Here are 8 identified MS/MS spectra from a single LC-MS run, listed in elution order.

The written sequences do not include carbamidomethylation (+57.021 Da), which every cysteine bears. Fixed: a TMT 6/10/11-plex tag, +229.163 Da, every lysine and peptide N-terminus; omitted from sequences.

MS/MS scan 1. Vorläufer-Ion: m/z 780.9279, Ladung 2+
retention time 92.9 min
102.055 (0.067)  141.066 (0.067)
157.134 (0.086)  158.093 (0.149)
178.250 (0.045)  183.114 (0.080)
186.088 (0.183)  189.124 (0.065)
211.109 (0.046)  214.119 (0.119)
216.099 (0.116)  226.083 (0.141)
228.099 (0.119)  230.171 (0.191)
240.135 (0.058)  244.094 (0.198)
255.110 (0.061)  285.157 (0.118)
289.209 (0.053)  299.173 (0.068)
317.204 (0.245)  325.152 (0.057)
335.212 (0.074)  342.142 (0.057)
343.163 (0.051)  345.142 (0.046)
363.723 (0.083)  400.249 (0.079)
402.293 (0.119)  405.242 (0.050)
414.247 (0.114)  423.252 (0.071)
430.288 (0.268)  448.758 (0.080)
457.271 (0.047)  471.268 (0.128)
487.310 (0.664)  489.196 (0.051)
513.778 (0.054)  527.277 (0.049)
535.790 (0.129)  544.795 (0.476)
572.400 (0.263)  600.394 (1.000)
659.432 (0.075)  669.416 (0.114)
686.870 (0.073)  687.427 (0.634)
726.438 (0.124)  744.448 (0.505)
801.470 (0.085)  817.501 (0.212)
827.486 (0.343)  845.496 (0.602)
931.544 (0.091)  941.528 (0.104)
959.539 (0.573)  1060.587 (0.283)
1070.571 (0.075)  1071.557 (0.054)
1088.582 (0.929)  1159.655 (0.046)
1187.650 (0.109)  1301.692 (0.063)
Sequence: SIGLSGTNEVNALG - firm, 99%
Mass error: +3.5 ppm
Cleavages seen: 12 of 13
Source protein: PilT protein domain protein (Dhaf_0393, B8G1T7)
Explained peaks:
  189.124 y2
  317.204 b1
  430.288 b2
  487.310 b3
  600.394 b4
  687.427 b5
  744.448 b6
  845.496 b7
  959.539 b8
  1088.582 b9
  1187.650 b10
  1301.692 b11
  669.416 b5-H2O
  726.438 b6-H2O
  827.486 b7-H2O
  941.528 b8-H2O
  1070.571 b9-H2O
  1071.557 b9-NH3
  289.209 a1
  402.293 a2
  572.400 a4
  659.432 a5
  817.501 a7
  931.544 a8
  1060.587 a9
  1159.655 a10
  158.093 int. NA-CO
  186.088 int. NA
  214.119 int. VN
  216.099 int. TN
  226.083 int. NE-H2O
  244.094 int. NE
  285.157 int. VNA
  299.173 int. NAL
  325.152 int. NEV-H2O
  343.163 int. NEV
  345.142 int. TNE
  102.055 E immonium
  230.171 intact tag

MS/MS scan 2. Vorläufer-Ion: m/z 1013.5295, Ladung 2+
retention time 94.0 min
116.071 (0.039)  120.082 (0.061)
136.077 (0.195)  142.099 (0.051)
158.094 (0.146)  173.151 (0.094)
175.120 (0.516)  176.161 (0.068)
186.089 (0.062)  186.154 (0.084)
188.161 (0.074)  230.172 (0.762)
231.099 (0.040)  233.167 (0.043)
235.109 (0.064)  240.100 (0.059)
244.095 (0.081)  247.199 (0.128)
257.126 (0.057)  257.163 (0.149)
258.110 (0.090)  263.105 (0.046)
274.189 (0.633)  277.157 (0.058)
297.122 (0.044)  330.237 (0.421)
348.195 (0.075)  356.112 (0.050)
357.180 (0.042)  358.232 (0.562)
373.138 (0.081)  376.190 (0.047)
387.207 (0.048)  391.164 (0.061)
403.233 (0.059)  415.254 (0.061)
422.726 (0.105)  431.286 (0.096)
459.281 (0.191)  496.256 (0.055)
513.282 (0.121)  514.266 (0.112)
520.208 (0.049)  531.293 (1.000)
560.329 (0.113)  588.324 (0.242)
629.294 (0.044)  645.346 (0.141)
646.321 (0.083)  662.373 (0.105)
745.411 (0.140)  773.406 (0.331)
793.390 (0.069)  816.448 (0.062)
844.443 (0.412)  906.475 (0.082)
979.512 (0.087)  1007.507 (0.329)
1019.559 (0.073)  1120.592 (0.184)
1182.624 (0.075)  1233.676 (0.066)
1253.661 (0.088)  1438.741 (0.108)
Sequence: QTEGQAYLLFDQEVR - firm, 99%
Mass error: +3.7 ppm
Cleavages seen: 14 of 14
Source protein: Urocanate reductase (Dhaf_4309, B8FUP4)
Explained peaks:
  175.120 y1
  274.189 y2
  403.233 y3
  531.293 y4
  646.321 y5
  793.390 y6
  906.475 y7
  1019.559 y8
  1182.624 y9
  1253.661 y10
  1438.741 y12
  358.232 b1
  459.281 b2
  588.324 b3
  645.346 b4
  773.406 b5
  844.443 b6
  1007.507 b7
  1120.592 b8
  1233.676 b9
  158.094 y1-NH3
  257.163 y2-NH3
  513.282 y4-H2O
  514.266 y4-NH3
  629.294 y5-NH3
  330.237 a1
  431.286 a2
  560.329 a3
  745.411 a5
  816.448 a6
  979.512 a7
  186.089 int. GQ
  231.099 int. TE
  235.109 int. AY
  240.100 int. QE-H2O
  244.095 int. DQ
  257.126 int. GQA
  258.110 int. QE
  263.105 int. FD
  277.157 int. YL
  348.195 int. AYL
  357.180 int. QEV
  373.138 int. DQE
  376.190 int. LFD
  391.164 int. FDQ
  520.208 int. FDQE
  120.082 F immonium
  136.077 Y immonium
  230.172 intact tag

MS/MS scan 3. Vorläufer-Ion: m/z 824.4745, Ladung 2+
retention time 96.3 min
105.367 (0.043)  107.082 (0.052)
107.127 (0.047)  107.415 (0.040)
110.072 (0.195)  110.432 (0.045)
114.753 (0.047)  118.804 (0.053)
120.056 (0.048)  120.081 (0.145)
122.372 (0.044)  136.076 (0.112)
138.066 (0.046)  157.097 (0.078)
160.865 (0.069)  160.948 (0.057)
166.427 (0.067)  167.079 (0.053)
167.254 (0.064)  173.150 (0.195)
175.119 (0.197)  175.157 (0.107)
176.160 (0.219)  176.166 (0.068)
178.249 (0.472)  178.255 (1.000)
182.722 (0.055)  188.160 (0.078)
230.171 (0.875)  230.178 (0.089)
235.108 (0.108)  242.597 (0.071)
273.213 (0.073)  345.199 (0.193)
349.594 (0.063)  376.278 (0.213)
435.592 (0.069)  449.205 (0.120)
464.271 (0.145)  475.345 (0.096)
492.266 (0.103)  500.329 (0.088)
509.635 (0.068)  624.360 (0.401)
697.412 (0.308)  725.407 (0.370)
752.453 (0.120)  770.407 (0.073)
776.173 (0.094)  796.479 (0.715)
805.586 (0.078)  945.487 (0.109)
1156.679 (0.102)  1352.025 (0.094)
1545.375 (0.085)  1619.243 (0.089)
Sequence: DFPLQDVEVK - good, 90%
Mass error: +3.6 ppm
Cleavages seen: 5 of 9
Source protein: Uracil phosphoribosyltransferase (upp, B8FZ68)
Explained peaks:
  376.278 y1
  475.345 y2
  1156.679 y8
  345.199 b1
  492.266 b2
  945.487 b6
  464.271 a2
  120.081 F immonium
  230.171 intact tag

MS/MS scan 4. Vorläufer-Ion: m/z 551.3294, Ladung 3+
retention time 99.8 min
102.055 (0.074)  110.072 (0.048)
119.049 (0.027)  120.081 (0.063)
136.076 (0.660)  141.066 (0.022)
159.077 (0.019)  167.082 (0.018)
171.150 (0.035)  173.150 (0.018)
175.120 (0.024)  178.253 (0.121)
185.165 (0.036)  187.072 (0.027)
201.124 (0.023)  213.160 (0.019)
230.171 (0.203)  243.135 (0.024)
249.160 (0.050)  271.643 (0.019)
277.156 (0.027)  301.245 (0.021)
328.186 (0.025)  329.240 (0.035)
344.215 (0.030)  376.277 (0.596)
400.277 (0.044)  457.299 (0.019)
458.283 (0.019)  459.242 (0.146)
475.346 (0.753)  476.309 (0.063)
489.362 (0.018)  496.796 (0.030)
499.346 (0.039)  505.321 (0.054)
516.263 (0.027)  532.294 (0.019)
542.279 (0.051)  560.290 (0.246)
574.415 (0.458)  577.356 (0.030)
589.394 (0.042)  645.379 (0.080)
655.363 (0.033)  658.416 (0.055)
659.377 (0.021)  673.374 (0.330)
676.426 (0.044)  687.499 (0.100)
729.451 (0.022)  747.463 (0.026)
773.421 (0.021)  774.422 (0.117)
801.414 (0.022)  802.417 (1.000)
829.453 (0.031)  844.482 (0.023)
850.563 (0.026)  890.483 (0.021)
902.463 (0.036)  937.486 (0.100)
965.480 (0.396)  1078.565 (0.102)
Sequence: NDTLEYLVVK - firm, 99%
Mass error: +4.0 ppm
Cleavages seen: 9 of 9
Source protein: Transport permease protein (Dhaf_4466, B8FVR7)
Explained peaks:
  376.277 y1
  475.346 y2
  574.415 y3
  687.499 y4
  850.563 y5
  344.215 b1
  459.242 b2
  560.290 b3
  673.374 b4
  802.417 b5
  965.480 b6
  1078.565 b7
  542.279 b3-H2O
  655.363 b4-H2O
  532.294 a3
  645.379 a4
  774.422 a5
  937.486 a6
  185.165 int. LV-CO
  213.160 int. LV
  243.135 int. LE
  249.160 int. YL-CO
  277.156 int. YL
  102.055 E immonium
  136.076 Y immonium
  230.171 intact tag

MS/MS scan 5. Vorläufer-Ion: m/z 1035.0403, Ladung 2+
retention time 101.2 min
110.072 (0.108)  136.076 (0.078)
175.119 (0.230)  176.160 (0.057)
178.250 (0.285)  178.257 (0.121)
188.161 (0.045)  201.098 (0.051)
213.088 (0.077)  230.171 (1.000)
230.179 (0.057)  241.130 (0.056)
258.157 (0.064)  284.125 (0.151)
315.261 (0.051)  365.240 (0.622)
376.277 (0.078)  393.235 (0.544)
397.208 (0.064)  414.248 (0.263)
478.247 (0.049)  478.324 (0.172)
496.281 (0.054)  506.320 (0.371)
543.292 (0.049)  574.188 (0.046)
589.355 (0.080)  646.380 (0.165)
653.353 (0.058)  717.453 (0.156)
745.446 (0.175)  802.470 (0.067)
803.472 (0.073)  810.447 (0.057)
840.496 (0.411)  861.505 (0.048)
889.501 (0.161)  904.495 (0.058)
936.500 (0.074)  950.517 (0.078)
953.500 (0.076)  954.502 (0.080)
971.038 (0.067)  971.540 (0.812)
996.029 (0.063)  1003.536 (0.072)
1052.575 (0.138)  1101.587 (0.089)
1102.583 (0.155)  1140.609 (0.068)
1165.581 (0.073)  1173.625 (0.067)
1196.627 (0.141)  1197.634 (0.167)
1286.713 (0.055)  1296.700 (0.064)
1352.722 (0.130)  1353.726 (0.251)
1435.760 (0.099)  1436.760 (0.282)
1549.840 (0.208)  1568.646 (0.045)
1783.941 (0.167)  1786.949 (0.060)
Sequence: YLM[Oxidation]GVGSPDALIEGVM[Oxidation]R - good, 90%
Mass error: +6.0 ppm
Cleavages seen: 7 of 16
Source protein: Queuine tRNA-ribosyltransferase (tgt, B8FQV2)
Explained peaks:
  175.119 y1
  478.247 y4
  904.495 y8
  393.235 b1
  506.320 b2
  653.353 b3
  953.500 b7
  1165.581 b9
  258.157 y2-CH4SO
  414.248 y4-CH4SO
  543.292 y5-CH4SO
  840.496 y8-CH4SO
  1052.575 y10-CH4SO
  1196.627 y12-CH4SO
  1352.722 y14-CH4SO
  589.355 b3-CH4SO
  646.380 b4-CH4SO
  745.446 b5-CH4SO
  802.470 b6-CH4SO
  889.501 b7-CH4SO
  1101.587 b9-CH4SO
  365.240 a1
  478.324 a2
  284.125 int. PDA
  397.208 int. PDAL
  136.076 Y immonium
  230.171 intact tag
  954.502 b7 M+1
  1197.634 y12-CH4SO M+1

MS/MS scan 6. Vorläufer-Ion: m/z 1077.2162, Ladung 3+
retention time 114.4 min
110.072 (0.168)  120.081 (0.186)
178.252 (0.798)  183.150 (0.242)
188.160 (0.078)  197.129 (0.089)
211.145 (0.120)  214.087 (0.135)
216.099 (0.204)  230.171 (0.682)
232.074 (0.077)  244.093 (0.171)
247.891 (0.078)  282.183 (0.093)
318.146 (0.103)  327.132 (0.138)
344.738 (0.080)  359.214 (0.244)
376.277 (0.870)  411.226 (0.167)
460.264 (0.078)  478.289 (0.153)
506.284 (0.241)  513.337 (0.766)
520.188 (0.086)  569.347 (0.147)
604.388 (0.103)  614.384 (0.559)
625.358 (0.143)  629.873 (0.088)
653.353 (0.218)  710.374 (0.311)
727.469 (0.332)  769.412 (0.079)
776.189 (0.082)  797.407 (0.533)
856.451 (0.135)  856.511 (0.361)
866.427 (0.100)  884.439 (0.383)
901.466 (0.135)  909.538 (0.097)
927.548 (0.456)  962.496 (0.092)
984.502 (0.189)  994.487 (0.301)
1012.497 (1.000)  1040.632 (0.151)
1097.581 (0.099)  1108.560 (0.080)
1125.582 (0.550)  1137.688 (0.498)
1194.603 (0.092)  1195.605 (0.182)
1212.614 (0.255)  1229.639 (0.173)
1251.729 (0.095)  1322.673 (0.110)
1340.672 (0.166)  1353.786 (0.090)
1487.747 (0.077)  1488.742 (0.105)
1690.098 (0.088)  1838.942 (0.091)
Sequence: EFFGSSQLSQFM[Oxidation]DQTNPLAELTHK - firm, 99%
Mass error: +3.1 ppm
Cleavages seen: 20 of 23
Source protein: DNA-directed RNA polymerase subunit beta (rpoB, B8G1V8)
Explained peaks:
  376.277 y1
  513.337 y2
  614.384 y3
  727.469 y4
  856.511 y5
  927.548 y6
  1040.632 y7
  1137.688 y8
  569.347 y8 2+
  1251.729 y9
  359.214 b1
  506.284 b2
  653.353 b3
  710.374 b4
  797.407 b5
  884.439 b6
  1012.497 b7
  1125.582 b8
  1212.614 b9
  1340.672 b10
  1487.747 b11
  909.538 y6-H2O
  866.427 b6-H2O
  994.487 b7-H2O
  1108.560 b8-NH3
  1194.603 b9-H2O
  1322.673 b10-H2O
  478.289 a2
  625.358 a3
  769.412 a5
  984.502 a7
  1097.581 a8
  183.150 int. PL-CO
  211.145 int. PL
  216.099 int. SQ
  244.093 int. DQ
  282.183 int. PLA
  411.226 int. PLAE
  110.072 H immonium
  120.081 F immonium
  230.171 intact tag
  1488.742 b11 M+1

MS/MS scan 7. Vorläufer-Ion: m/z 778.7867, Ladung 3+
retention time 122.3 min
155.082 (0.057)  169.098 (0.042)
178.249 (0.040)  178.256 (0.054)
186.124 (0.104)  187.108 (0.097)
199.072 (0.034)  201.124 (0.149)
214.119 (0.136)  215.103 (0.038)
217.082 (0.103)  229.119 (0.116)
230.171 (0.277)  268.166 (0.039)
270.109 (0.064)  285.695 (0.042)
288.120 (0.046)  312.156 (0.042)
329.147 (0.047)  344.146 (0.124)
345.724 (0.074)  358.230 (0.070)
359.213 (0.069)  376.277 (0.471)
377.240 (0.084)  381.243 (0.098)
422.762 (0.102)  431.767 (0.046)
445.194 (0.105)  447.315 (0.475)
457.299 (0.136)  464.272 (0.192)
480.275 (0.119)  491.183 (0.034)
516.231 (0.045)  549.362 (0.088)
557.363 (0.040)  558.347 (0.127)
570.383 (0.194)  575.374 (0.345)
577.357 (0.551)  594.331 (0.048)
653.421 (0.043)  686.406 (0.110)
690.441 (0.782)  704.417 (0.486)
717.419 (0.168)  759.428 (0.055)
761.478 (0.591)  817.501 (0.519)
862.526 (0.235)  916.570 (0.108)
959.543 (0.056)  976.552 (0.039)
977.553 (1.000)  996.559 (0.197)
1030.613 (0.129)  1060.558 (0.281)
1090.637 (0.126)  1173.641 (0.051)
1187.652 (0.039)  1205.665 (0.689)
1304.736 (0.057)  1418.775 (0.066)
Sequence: FSILATDIDVNVLEQAK - firm, 99%
Mass error: +5.8 ppm
Cleavages seen: 16 of 16
Source protein: protein-glutamate O-methyltransferase (Dhaf_4203, B8FTW8)
Explained peaks:
  376.277 y1
  447.315 y2
  575.374 y3
  704.417 y4
  817.501 y5
  916.570 y6
  1030.613 y7
  377.240 b1
  464.272 b2
  577.357 b3
  690.441 b4
  761.478 b5
  862.526 b6
  977.553 b7
  1090.637 b8
  1205.665 b9
  1304.736 b10
  1418.775 b11
  557.363 y3-H2O
  558.347 y3-NH3
  686.406 y4-H2O
  959.543 b7-H2O
  1187.652 b9-H2O
  549.362 a3
  186.124 int. VN-CO
  187.108 int. DV-CO
  199.072 int. TD-H2O
  201.124 int. SI
  214.119 int. VN
  215.103 int. DV
  217.082 int. TD
  229.119 int. DI
  270.109 int. ATD-H2O
  288.120 int. ATD
  329.147 int. DVN
  344.146 int. DID
  445.194 int. TDID
  230.171 intact tag

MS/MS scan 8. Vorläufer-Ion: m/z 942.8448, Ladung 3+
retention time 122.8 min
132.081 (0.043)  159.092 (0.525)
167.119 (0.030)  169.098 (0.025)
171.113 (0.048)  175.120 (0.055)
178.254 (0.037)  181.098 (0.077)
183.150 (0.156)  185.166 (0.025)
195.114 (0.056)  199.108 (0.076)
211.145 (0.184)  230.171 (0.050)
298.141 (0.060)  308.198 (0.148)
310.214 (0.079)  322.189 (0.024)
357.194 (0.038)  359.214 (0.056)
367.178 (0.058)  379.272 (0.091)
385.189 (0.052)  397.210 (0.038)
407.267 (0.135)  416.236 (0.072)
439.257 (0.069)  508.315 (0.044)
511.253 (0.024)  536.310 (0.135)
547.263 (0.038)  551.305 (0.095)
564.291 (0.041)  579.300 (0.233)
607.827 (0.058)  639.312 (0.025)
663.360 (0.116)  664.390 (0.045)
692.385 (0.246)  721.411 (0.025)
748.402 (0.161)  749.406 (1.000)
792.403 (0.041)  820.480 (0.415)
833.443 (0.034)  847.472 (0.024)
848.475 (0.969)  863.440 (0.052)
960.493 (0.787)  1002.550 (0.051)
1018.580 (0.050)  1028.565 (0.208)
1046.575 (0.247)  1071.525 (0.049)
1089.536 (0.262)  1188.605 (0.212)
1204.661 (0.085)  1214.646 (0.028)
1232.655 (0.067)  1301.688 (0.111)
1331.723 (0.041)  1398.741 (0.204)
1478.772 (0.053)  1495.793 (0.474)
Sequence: EGYLGVPTWVPPLVEPAEVNQFR - firm, 99%
Mass error: +6.0 ppm
Cleavages seen: 20 of 22
Source protein: Formate dehydrogenase (Dhaf_1509, B8FP36)
Explained peaks:
  175.120 y1
  322.189 y2
  564.291 y4
  663.360 y5
  792.403 y6
  863.440 y7
  960.493 y8
  1089.536 y9
  1188.605 y10
  1301.688 y11
  1398.741 y12
  1495.793 y13
  748.402 y13 2+
  359.214 b1
  416.236 b2
  579.300 b3
  692.385 b4
  749.406 b5
  848.475 b6
  1046.575 b8
  1232.655 b9
  1331.723 b10
  547.263 y4-NH3
  1071.525 y9-H2O
  1478.772 y13-NH3
  1028.565 b8-H2O
  1214.646 b9-H2O
  551.305 a3
  664.390 a4
  721.411 a5
  820.480 a6
  1018.580 a8
  1204.661 a9
  167.119 int. PP-CO
  169.098 int. PA
  171.113 int. LG
  181.098 int. PT-H2O
  183.150 int. PL-CO
  195.114 int. PP
  199.108 int. PT
  211.145 int. PL
  298.141 int. EPA
  308.198 int. PPL
  310.214 int. PLV
  367.178 int. PTW-H2O
  385.189 int. PTW
  397.210 int. VEPA
  407.267 int. VPPL
  439.257 int. PLVE
  511.253 int. PAEVN
  536.310 int. PPLVE
  639.312 int. PAEVNQ
  159.092 W immonium
  230.171 intact tag

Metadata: organism=Desulfitobacterium hafniense DCB-2. The sample: strain: DCB-2; material: cells; extract: OFF-Gel peptide fraction; fraction: 01. The proteins were cleaved with trypsin. Spectra from Orbitrap Fusion Lumos, fragmentation method HCD.